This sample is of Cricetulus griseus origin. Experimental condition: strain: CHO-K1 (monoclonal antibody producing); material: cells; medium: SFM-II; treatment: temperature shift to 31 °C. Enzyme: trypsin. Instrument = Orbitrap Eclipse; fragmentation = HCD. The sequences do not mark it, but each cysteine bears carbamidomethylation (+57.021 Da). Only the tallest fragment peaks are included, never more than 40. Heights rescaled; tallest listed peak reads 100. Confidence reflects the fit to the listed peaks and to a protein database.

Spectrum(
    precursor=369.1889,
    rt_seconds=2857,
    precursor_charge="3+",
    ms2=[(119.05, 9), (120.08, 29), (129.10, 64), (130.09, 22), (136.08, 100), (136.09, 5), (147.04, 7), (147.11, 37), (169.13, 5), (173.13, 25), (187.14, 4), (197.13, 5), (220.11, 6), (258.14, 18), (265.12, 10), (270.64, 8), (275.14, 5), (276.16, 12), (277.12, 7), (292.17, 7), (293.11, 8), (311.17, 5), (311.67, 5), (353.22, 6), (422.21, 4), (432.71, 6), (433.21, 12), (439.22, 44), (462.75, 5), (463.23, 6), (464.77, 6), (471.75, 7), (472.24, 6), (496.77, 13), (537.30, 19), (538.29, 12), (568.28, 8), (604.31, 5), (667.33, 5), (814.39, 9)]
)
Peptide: YKFEVYEK [0.99]
Elemental formula: C54H76N10O15 | Monoisotopic mass: 1104.5492 Da | Matched intensity: 74% | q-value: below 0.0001 | Precursor neutral mass: 1104.545 Da
Peaks accounted for: 120.08 [imm(F)]; 129.10 [y1-H2O]; 130.09 [y1-NH3]; 136.08 [imm(Y)]; 147.11 [y1]; 220.11 [y3²⁺]; 258.14 [y2-H2O]; 265.12 [internal-YE-CO]; 275.14 [b2-NH3]; 276.16 [y2]; 277.12 [internal-FE]; 292.17 [b2]; 293.11 [internal-YE]; 422.21 [b3-NH3]; 439.22 [y3]; 462.75 [y7-H2O²⁺]; 463.23 [y7-NH3²⁺]; 471.75 [y7²⁺]; 538.29 [y4]; 568.28 [b4]; 667.33 [b5]; 814.39 [y6]